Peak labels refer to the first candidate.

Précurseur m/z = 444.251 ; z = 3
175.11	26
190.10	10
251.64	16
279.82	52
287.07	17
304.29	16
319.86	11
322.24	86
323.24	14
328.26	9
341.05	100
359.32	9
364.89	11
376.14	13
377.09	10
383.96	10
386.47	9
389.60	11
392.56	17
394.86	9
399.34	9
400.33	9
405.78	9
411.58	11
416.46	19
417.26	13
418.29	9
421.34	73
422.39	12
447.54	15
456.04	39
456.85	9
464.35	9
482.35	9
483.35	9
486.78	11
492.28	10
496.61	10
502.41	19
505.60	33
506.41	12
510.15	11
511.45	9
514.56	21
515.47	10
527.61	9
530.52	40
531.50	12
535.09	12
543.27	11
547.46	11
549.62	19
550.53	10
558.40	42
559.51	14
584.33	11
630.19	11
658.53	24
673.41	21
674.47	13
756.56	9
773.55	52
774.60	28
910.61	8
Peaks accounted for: 175.11 y1+ +R, 322.24 y2+ +F, 421.34 y3+ +V, 558.40 y4+ +H, 279.82 y4++, 673.41 y5+ +D, 514.56 y8++ +ILQ, 530.52 b4+, 658.53 b5+ +Q, 773.55 b6+ +D, 910.61 b7+ +H, 456.04 b7++, 505.60 b8++ +V, 399.34 b3-H2O+, 502.41 a4+, 304.29 b2+ or y2-H2O+, 422.39 y3+ iso1, 531.50 b4+ iso1, 559.51 y4+ iso1, 774.60 b6+ iso1
ID: FRILQDHVFR, almost certain
Mods: none | Monoisotopic mass: 1329.7306 Da | Share of listed intensity explained: 52% | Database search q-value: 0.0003 | Taxon: Haloferax volcanii | Stretches of unproven order: F1-R2

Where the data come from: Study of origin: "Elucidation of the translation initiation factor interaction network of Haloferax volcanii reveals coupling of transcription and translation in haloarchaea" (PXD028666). Source species: Haloferax volcanii. Recorded for this sample: material: cytoplasmic extract, nickel affinity eluate; extract: His6-tag co-affinity isolation, tryptic digest. The protein sample was treated with trypsin for digestion. MS/MS on LTQ Orbitrap Velos, fragmentation by CID. Fragment tolerance: 0.5 m/z.